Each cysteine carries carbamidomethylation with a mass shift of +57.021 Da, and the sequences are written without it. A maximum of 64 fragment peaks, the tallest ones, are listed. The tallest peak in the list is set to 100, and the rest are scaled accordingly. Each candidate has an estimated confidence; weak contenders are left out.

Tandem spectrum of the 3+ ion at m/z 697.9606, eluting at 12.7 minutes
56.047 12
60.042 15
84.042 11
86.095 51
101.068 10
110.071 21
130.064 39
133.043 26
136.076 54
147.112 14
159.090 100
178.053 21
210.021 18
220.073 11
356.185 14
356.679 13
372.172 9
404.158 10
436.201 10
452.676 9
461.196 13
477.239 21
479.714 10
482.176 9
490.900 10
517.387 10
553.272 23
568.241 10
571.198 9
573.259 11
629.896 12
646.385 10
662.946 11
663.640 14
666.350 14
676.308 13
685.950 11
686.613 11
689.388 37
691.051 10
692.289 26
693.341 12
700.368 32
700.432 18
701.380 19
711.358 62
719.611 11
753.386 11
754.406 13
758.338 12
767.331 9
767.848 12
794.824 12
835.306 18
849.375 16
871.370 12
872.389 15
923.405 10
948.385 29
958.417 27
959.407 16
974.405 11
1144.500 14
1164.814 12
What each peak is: 159.090 [immonium W]; 711.358 [y6]; 136.076 [immonium Y]; 86.095 [immonium L/I]; 948.385 [b8]; 958.417 [y8]; 692.289 [parent-NH3+++]; 133.043 [a1]; 477.239 [y4]; 110.071 [immonium H]; 835.306 [b7]; 356.185 [y6++]; 147.112 [y1]; 1144.500 [y9]; 693.341 [y6-H2O]; 220.073 [a2]; 436.201 [y7++]; 479.714 [y8++]; 571.198 [b5]
Candidate: CSGHETYLWSCPHSGWK 0.99
Modified residues: only the fixed ones; Calculated mass: 2090.8727 Da; Precursor error: -6.1 ppm; Explained intensity: 45%; Bond coverage: 8 of 16

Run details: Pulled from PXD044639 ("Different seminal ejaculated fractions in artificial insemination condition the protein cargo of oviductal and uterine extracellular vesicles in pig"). The sample was prepared from Sus scrofa domesticus. The sample: strain: Large White x Landrace crossbred sows; time: day 6 after onset of estrus or insemination; method: Agilent 6550 Q-TOF, reversed-phase C18, positive ESI, auto MS/MS. enzyme=trypsin. Fragmentation method: CID.